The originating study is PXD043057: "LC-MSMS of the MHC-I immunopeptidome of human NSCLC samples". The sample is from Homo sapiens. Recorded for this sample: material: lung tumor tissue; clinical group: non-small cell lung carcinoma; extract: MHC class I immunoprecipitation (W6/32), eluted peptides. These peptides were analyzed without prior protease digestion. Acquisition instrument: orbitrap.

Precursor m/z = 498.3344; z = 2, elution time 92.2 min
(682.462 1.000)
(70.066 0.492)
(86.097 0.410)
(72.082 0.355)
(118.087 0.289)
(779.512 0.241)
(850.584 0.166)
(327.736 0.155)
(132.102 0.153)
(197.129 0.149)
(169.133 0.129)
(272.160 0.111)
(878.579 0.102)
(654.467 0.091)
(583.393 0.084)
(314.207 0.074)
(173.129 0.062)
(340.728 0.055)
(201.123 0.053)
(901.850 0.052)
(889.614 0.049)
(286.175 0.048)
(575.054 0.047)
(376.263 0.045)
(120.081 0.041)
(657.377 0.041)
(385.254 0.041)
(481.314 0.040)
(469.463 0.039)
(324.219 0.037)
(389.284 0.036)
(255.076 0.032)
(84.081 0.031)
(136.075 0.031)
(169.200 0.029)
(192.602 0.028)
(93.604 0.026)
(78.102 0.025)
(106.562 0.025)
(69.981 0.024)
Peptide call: SLIRIVPVV (98%)
Modified residues: none
Elemental formula: C47H86N12O11
Share of listed intensity explained: 75%
Bond coverage: 6 of 8
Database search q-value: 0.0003
Protein match: Putative Polycomb group protein ASXL2 (ASXL2, Q76L83)
Precursor neutral mass: 994.654 Da
Residues whose order the peaks leave open: S1-L2, R4-I5
Peak assignments:
- y1 +V, 118.087
- b2 +SL, 201.123
- b3 +I, 314.207
- b5 +RI, 583.393
- b6 +V, 682.462
- b7 +P, 779.512
- b8 +V, 878.579
- a2, 173.129
- a6, 654.467
- a8, 850.584
- internal-VP-CO, 169.133
- internal-VP, 197.129
- immonium P, 70.066
- immonium V, 72.082
- immonium L/I, 86.097